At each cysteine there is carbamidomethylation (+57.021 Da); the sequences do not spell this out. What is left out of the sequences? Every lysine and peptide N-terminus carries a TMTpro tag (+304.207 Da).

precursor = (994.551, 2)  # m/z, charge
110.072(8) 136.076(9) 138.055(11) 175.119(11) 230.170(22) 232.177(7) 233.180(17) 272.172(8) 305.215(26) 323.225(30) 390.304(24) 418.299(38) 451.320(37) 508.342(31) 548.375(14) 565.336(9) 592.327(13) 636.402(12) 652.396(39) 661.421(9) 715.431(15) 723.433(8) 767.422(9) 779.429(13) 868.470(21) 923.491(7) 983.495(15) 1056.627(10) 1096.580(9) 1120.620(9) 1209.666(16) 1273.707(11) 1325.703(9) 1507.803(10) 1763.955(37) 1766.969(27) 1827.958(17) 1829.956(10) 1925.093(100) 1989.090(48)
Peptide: IM[Oxidation]VDLLDTDGSGK (confidence 99%)
Mods: oxidation on M2; Matched intensity: 43%; Cleavages seen: 10 of 12; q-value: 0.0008; Source protein: Calpain-2 catalytic subunit (LOC103056946, A0A9F2NI13); Position in protein: 579-591; Species: Python bivittatus; Measured neutral mass: 1987.087 Da; Residues the ladder does not order: V3-D4, G10-S11
Ion assignments:
ion	m/z
y1 +K	451.32
y2 +G	508.34
y4 +GS	652.40
y5 +D	767.42
y6 +T	868.47
y7 +D	983.50
y8 +L	1096.58
y9 +L	1209.67
b1 +I	418.30
b2 +M[Oxidation]	565.34
b4 +VD	779.43
b7 +LLD	1120.62
b4-64	715.43
b7-64	1056.63
a1	390.30
a3	636.40
tag ion	305.22

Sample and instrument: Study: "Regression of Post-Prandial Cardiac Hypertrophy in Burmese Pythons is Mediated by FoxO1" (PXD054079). Organism(s): Python bivittatus. Sample details: material: heart ventricle tissue; mixed: pooled feeding timepoints (TMT multiplex). Peptides were produced with trypsin as the protease. The spectra were recorded on Q Exactive HF-X. Charge deconvolution was applied to those fragments whose charge was readable.